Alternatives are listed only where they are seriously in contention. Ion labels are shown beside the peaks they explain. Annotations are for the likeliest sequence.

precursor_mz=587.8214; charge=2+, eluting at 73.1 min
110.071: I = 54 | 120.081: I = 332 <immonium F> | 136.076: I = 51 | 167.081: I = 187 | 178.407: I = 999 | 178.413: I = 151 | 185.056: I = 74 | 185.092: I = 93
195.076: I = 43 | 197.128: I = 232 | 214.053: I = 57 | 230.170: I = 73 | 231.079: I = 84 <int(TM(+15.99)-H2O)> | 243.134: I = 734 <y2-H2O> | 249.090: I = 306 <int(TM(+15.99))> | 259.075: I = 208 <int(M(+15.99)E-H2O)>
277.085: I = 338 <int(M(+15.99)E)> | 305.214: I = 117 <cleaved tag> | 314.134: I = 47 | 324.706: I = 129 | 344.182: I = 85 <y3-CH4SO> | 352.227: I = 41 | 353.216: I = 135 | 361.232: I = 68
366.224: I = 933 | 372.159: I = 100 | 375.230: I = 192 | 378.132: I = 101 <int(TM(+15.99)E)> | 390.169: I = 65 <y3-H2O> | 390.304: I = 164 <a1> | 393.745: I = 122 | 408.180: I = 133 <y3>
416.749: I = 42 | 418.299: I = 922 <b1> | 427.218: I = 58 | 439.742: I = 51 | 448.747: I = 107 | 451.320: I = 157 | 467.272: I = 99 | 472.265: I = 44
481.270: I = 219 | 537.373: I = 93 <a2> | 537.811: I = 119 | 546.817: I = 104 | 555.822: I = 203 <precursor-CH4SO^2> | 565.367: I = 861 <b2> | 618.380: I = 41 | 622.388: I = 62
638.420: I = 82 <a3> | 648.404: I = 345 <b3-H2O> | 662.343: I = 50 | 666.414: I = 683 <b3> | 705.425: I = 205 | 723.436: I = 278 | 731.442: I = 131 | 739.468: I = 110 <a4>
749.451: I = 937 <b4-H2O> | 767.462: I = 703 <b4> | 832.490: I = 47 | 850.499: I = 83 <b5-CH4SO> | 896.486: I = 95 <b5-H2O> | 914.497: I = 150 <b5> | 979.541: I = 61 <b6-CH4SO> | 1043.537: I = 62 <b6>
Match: (+304.21)-LFTTM(+15.99)EL
Certainty: 0.99
Next best: none
Modified residues: a TMTpro tag on the N-terminus and oxidation on M5 | Formula: C47[13C]7H88N8[15N]2O16S | Error: +0.5 ppm | Backbone bonds with an ion: 6 of 6 | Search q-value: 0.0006 | Taxon: Homo sapiens | Observed mass: 1173.628 Da | Cleavage: one end was not made by the enzyme | Residues the ladder does not order: none

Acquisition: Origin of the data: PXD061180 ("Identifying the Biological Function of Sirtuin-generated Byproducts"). Sample organism: Homo sapiens. Conditions of this sample: strain: HCT116; material: cell lysate; extract: soluble fraction after 48-58 °C heat gradient; multiplexed treatments: water control, O-acetyl-ADP-ribose, ADP-ribose, nicotinamide, NAD, AMP (1 mM each). Proteins were cut into peptides with trypsin. Spectra were recorded on Orbitrap Fusion Lumos using HCD fragmentation.